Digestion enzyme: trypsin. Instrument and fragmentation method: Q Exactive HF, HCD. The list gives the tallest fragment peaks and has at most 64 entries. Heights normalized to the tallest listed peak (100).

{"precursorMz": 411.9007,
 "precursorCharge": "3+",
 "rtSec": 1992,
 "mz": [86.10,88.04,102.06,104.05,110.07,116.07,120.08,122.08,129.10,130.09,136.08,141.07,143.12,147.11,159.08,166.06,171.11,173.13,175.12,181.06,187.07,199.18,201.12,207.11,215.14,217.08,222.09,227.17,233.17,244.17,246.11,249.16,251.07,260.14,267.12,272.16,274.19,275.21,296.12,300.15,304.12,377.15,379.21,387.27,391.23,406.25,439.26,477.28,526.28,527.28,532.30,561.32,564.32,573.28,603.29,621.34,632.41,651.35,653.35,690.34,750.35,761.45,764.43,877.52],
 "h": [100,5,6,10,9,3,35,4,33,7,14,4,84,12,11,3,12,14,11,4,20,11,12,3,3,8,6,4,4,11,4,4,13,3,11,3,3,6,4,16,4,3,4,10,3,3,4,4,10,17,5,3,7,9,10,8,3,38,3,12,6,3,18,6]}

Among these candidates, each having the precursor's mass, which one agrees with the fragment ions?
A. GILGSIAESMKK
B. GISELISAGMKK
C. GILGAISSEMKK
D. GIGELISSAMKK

GIGELISSAMKK, option D. Series b and y, matched ions: 5 for A, 6 for B, 5 for C and 11 for D.

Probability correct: 99%
Peak assignments: y1 147.11; y2 275.21; y3 406.25; y4 477.28; y5 564.32; y6 651.35; y7 764.43; y8 877.52; y8^2+ 439.26; y10^2+ 532.30; b2 171.11; y1-H2O 129.10; y1-NH3 130.09; a2 143.12; internal SA-H2O 141.07; internal SA 159.08; internal IS-CO 173.13; internal GE 187.07; internal LI-CO 199.18; internal IS 201.12; internal LI 227.17; internal SSA 246.11; internal MK 260.14; internal IGE 300.15; internal SSAM 377.15; immonium L/I 86.10; immonium E 102.06; immonium M 104.05